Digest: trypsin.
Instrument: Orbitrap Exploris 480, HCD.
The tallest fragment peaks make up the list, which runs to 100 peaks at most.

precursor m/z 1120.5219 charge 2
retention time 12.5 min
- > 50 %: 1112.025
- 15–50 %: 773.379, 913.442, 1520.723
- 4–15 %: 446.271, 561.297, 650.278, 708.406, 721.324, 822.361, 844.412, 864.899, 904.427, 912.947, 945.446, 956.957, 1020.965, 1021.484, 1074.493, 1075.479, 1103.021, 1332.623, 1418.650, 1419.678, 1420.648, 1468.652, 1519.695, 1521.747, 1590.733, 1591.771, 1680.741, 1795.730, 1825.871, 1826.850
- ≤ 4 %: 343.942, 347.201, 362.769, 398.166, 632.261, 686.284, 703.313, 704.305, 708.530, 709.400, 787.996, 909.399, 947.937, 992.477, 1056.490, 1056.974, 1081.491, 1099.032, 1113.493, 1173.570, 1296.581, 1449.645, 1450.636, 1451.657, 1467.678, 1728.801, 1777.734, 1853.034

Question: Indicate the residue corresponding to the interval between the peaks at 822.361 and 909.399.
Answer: Between the peaks lies a gap of 87.038, matching serine (S), for which the residue mass is 87.032.

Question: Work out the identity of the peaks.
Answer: 347.20 [y3], 398.17 [b5-H2O], 446.27 [y4], 561.30 [y5], 650.28 [b7], 703.31 [b8-H2O], 721.32 [b8], 773.38 [y7], 822.36 [b9], 844.41 [y8], 904.43 [y18-NH3 2+], 909.40 [b10], 912.95 [y18 2+], 945.45 [y9], 947.94 [y19-NH3 2+], 1056.49 [y10-H2O], 1074.49 [y10], 1112.03 [precursor-NH3 2+], 1173.57 [y11], 1418.65 [y14], 1449.65 [b16-H2O], 1450.64 [b16-H2O isotope], 1467.68 [b16], 1519.70 [y15], 1590.73 [y16]

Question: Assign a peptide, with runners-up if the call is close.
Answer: EAGASPHATSGTVETAPDDVATR [firm]

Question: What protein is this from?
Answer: non-specific serine/threonine protein kinase (pkn1, Q1D3L4), residues 423 to 445.